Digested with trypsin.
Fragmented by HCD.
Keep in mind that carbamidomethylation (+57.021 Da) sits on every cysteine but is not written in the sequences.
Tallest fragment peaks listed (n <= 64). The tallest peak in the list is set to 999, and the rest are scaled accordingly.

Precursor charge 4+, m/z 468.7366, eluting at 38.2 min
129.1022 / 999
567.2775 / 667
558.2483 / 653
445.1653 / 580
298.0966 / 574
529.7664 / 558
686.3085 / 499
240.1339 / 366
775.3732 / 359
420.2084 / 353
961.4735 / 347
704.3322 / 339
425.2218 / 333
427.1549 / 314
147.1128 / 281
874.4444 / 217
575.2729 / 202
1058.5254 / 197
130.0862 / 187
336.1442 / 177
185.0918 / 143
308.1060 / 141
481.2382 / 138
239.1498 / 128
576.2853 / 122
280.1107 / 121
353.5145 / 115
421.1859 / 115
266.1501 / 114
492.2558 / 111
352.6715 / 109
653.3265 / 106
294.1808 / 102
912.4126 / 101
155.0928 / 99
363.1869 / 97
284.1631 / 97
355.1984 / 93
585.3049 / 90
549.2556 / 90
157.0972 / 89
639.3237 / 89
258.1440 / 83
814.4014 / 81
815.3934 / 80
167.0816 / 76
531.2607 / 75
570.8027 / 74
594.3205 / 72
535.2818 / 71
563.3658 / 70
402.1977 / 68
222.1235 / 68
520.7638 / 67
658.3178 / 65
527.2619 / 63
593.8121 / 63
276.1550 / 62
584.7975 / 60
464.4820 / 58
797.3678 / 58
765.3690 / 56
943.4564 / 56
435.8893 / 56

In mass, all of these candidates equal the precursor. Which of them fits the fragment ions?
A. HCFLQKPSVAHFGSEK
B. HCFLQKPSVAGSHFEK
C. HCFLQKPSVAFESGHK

It's A: HCFLQKPSVAHFGSEK.

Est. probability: 99%
Ions assigned: y1 = 147.1128, y2 = 276.1550, y3 = 363.1869, y4 = 420.2084, y5 = 567.2775, y6 = 704.3322, y6^2 = 352.6715, y7 = 775.3732, y8 = 874.4444, y9 = 961.4735, y9^2 = 481.2382, y10 = 1058.5254, y10^2 = 529.7664, y10^3 = 353.5145, y11^2 = 593.8121, b2 = 298.0966, b3 = 445.1653, b4 = 558.2483, b5 = 686.3085, b6 = 814.4014, b10^2 = 584.7975, b11^2 = 653.3265, b11^3 = 435.8893, y1-18 = 129.1022, y1-17 = 130.0862, y2-18 = 258.1440, y4-18 = 402.1977, y9-18 = 943.4564, y10-18^2 = 520.7638, y11-17^2 = 585.3049, b3-18 = 427.1549, b6-17 = 797.3678, b10-17^2 = 576.2853, parent-17^4 = 464.4820, internal PS-28 = 157.0972, internal PS-18 = 167.0816, internal PS = 185.0918, internal CF-28 = 280.1107, internal CF = 308.1060, internal PSVA = 355.1984, internal PSVAH = 492.2558, internal PSVAHF = 639.3237